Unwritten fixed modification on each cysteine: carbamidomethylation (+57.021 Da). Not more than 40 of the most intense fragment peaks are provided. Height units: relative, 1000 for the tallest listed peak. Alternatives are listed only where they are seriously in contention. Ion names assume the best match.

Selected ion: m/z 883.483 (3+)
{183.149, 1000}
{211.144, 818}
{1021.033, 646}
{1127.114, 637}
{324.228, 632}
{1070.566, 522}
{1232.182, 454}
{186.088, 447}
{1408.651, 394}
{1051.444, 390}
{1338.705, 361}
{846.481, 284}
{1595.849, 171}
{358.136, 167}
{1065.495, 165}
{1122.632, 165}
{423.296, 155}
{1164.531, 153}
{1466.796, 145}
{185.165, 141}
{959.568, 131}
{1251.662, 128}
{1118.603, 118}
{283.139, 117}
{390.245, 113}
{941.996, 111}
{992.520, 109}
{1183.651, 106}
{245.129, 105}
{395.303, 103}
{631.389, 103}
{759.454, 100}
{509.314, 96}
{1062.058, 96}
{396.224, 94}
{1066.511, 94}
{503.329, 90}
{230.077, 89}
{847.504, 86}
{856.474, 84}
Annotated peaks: 390.25 [y3 +SKR]; 503.33 [y4 +L]; 631.39 [y5 +Q]; 759.45 [y6 +Q]; 846.48 [y7 +S]; 959.57 [y8 +L]; 1122.63 [y9 +Y]; 1251.66 [y10 +E]; 1338.71 [y11 +S]; 1466.80 [y12 +K]; 1595.85 [y13 +E]; 942.00 [y16 2+ +TSV]; 992.52 [y17 2+ +T]; 1021.03 [y18 2+ +G]; 1070.57 [y19 2+ +V]; 1127.11 [y20 2+ +L]; 1183.65 [y21 2+ +I]; 1232.18 [y22 2+ +P]; 186.09 [b2 +GQ]; 283.14 [b3 +P]; 396.22 [b4 +I]; 509.31 [b5 +L]; 1062.06 [y19-NH3 2+]; 1118.60 [y20-NH3 2+]; 183.15 [PI-CO internal]; 211.14 [PI internal]; 324.23 [PIL internal]; 423.30 [PILV internal]
Interpretation: GQPILVGTTSVEKSEYLSQQLSKR
Confidence: 0.99
Modified residues: none | Calculated mass: 2647.4181 Da | Share of listed intensity explained: 80% | Neutral mass: 2647.427 Da

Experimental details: The sample derives from Streptomyces peucetius subsp. caesius. Proteolysis: trypsin. Note that the data were acquired on Q Exactive HF with HCD fragmentation.